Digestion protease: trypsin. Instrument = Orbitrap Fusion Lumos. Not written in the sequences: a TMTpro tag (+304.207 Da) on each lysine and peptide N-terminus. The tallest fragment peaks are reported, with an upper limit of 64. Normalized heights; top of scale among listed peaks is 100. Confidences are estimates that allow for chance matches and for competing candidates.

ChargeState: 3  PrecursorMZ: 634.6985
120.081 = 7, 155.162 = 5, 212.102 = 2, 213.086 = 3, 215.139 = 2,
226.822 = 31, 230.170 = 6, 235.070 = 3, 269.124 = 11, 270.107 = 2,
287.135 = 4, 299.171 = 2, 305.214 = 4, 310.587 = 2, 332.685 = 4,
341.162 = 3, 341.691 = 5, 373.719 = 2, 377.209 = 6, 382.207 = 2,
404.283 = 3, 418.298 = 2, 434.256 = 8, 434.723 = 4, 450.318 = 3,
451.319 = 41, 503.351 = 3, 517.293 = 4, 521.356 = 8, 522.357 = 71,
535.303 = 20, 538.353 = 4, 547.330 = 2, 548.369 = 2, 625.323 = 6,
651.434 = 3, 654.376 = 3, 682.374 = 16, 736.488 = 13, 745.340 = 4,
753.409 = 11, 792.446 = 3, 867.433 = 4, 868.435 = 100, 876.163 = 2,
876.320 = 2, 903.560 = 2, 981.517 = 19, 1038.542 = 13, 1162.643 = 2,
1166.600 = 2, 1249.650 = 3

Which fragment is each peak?
m/z 120.081: imm. F
m/z 215.139: internal TL
m/z 269.124: internal GQT-H2O
m/z 287.135: internal GQT
m/z 299.171: internal IGQ
m/z 305.214: intact tag
m/z 434.256: b_1
m/z 451.319: y_1
m/z 517.293: b_2-H2O
m/z 522.357: y_2
m/z 535.303: b_2
m/z 654.376: a_3
m/z 682.374: b_3
m/z 736.488: y_4
m/z 753.409: b_4
m/z 868.435: b_5
m/z 903.560: y_6-H2O
m/z 981.517: b_6
m/z 1038.542: b_7
m/z 1166.600: b_8

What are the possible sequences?
* ETFADIGQTLAK	near certain, 99%

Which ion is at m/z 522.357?
Assignment for m/z 522.357: y_2, i.e. the last 2 residues (AK), charge 1+.

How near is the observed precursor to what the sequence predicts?
Theoretical m/z = 634.6991, thus error = -1.0 ppm.

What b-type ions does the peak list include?
b1, b2, b3, b4, b5, b6, b7 and b8.

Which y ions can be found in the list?
y1, y2 and y4.